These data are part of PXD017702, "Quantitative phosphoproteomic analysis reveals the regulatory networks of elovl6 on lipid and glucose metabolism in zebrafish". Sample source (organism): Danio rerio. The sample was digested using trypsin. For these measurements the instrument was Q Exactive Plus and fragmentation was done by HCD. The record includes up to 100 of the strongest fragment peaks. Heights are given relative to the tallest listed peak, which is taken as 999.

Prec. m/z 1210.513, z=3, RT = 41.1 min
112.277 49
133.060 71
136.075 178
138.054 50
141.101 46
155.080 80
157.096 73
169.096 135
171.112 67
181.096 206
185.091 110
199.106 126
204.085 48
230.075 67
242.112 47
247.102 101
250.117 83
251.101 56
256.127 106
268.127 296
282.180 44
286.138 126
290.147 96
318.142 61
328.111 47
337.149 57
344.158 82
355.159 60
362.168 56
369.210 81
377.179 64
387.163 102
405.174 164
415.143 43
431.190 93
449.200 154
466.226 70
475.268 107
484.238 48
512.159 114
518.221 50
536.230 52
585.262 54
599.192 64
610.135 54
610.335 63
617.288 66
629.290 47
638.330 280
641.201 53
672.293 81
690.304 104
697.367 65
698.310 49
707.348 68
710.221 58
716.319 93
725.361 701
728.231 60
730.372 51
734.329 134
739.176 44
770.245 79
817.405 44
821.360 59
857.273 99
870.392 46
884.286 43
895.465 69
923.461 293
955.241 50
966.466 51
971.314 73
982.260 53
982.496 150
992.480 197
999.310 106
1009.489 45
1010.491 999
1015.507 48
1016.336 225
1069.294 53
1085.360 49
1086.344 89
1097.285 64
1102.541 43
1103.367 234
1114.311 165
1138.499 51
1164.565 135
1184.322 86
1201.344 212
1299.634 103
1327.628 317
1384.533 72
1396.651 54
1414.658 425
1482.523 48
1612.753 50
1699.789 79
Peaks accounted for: 133.06 [y1]; 247.10 [y2]; 1114.31 [y9]; 1201.34 [y10]; 1482.52 [y13]; 475.27 [b3]; 638.33 [b4]; 725.36 [b5]; 923.46 [b7]; 1010.49 [b8]; 1164.57 [b10]; 1327.63 [b11]; 1414.66 [b12]; 1612.75 [b14]; 1699.79 [b15]; 230.08 [y2-NH3]; 1016.34 [y9-H3PO4]; 1097.29 [y9-NH3]; 1103.37 [y10-H3PO4]; 1184.32 [y10-NH3]; 1384.53 [y13-H3PO4]; 707.35 [b5-H2O]; 992.48 [b8-H2O]; 1396.65 [b12-H2O]; 610.34 [a4]; 697.37 [a5]; 895.47 [a7]; 982.50 [a8]; 1299.63 [a11]; 141.10 [int PA-CO]; 155.08 [int PG]; 157.10 [int SP-CO]; 169.10 [int PA]; 171.11 [int PT-CO]; 181.10 [int PT-H2O]; 185.09 [int SP]; 199.11 [int PT]; 242.11 [int SPG]; 251.10 [int YS]; 256.13 [int SPA]; 268.13 [int SPT-H2O]; 282.18 [int PAI]; 286.14 [int SPT]; 318.14 [int PGY]; 328.11 [int PDD]; 344.16 [int PTY-H2O]; 362.17 [int PTY]; 369.21 [int SPAI]; 405.17 [int SPGY]; 415.14 [int SPDD]; 449.20 [int TYSP]; 484.24 [int PTSPT]; 610.14 [int PDDS[Phospho]D]; 617.29 [int PTYSPA]; 739.18 [int PDDS[Phospho]DE]; 136.08 [imm Y]
Sequence: [TMT6plex]-GSTYSPTSPGYSPTSPTYSPAISPDDS[Phospho]DEENN
Assignment confidence: 90%
Calculated monoisotopic mass: 3628.5093 Da | Backbone bonds with an ion: 15 of 31 | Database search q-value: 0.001 | From protein: DNA-directed RNA polymerase subunit (polr2a, A0A0R4IMS9) | Residues: 1934-1965 | Protein's organism: Danio rerio | Observed mass: 3628.517 Da | Order taken from the database: G1-T3, P6-T7, P9-G10, P13-T14, P16-S19, P20-I22, P24-E30